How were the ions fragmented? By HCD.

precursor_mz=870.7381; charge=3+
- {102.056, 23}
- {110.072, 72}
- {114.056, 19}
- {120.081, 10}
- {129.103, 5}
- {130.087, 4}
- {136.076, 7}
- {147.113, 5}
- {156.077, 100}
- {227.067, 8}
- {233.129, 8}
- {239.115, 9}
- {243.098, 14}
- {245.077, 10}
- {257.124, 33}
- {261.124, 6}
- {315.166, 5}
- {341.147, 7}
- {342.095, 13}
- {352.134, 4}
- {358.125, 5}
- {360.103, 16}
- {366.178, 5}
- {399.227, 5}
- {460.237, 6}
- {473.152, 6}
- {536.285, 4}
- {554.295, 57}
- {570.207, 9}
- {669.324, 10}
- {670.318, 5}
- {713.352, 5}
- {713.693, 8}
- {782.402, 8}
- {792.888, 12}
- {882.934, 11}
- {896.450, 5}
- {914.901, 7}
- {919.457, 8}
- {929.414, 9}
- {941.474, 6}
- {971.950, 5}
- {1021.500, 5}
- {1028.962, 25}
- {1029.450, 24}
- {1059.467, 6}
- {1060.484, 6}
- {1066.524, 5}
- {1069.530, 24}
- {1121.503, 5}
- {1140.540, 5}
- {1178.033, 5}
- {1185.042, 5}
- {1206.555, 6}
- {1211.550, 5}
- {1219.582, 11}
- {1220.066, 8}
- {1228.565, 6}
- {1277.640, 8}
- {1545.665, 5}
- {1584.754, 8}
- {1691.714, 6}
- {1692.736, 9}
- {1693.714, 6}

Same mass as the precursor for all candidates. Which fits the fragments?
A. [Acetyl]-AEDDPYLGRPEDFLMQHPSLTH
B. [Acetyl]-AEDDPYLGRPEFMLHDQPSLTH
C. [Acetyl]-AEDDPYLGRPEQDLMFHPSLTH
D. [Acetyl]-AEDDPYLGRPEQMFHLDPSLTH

D fits best. The matched b and y ions number 12 for A, 12 for B, 12 for C and 19 for D.

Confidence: high
Assigned peaks: 156.077 is y1, 257.124 is y2, 554.295 is y5, 669.324 is y6, 782.402 is y7, 919.457 is y8, 460.237 is y8²⁺, 1066.524 is y9, 882.934 is y15²⁺, 1069.530 is y18²⁺, 114.056 is b1, 243.098 is b2, 358.125 is b3, 473.152 is b4, 570.207 is b5, 1059.467 is b9, 1691.714 is b14, 914.901 is b15²⁺, 1028.962 is b17²⁺, 239.115 is y2-H2O, 536.285 is y5-H2O, 227.067 is internal ED-H2O, 233.129 is internal PY-CO, 245.077 is internal ED, 261.124 is internal PY, 342.095 is internal EDD-H2O, 360.103 is internal EDD, 366.178 is internal HLD, 399.227 is internal PSLT, 102.056 is immonium E, 110.072 is immonium H, 120.081 is immonium F, 136.076 is immonium Y